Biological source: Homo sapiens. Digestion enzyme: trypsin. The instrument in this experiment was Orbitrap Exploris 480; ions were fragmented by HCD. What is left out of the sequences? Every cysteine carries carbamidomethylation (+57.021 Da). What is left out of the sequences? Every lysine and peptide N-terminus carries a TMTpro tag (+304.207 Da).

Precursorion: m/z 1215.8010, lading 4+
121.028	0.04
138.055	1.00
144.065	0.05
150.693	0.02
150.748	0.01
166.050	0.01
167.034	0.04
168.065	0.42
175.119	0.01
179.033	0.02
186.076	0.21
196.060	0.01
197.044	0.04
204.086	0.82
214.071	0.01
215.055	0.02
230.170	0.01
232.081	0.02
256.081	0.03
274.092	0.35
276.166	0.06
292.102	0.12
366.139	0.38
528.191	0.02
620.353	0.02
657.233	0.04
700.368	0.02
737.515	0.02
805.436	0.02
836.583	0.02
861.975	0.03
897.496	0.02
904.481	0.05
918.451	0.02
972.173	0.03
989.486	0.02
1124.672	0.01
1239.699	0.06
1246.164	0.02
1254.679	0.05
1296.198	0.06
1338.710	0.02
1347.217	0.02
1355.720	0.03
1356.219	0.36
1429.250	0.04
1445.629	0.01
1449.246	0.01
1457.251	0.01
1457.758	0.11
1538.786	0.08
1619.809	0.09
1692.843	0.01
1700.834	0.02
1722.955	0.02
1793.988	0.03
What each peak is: y_1 +R at 175.119, y_2 +T at 276.166, b_1 +K at 737.515, b_2 +V at 836.583, b_4 +CQ at 1124.672, b_5 +D at 1239.699, b_5^2+ at 620.353, b_6^2+ +C at 700.368, b_8^2+ +PL at 805.436, b_9 +L at 1722.955, b_9^2+ at 861.975, b_10 +A at 1793.988, b_10^2+ at 897.496, HexNAc fragment oxonium at 138.055, HexNAc fragment oxonium at 144.065, HexNAc-2H2O oxonium at 168.065, HexNAc-H2O oxonium at 186.076, HexNAc oxonium at 204.086, NeuAc-H2O oxonium at 274.092, NeuAc oxonium at 292.102, HexHexNAc oxonium at 366.139, Hex2HexNAc oxonium at 528.191, HexHexNAcNeuAc oxonium at 657.233, Y1^3+ at 904.481, Y2^3+ at 972.173, Y0^2+ at 1254.679, Y1^2+ at 1356.219, Y1+Fuc^2+ at 1429.250, Y2^2+ at 1457.758, Y3^2+ at 1538.786, Y4^2+ at 1619.809, Y5^2+ at 1700.834
Leading candidate: KVCQDCPLLAPLN[+2350.8304]DTR as its M+1 isotope
P(correct): 90%
Lower-ranked matches: -
Modifications: an N-glycan of composition HexNAc4Hex5Fuc1NeuAc2 on N13
Molecular formula: C185[13C]14H330N32[15N]4O97S2
Theoretical neutral mass: 4858.1789 Da
Bond coverage: 10 of 15
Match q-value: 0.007
From protein: Alpha-2-HS-glycoprotein (AHSG, P02765)
Protein positions: 144-159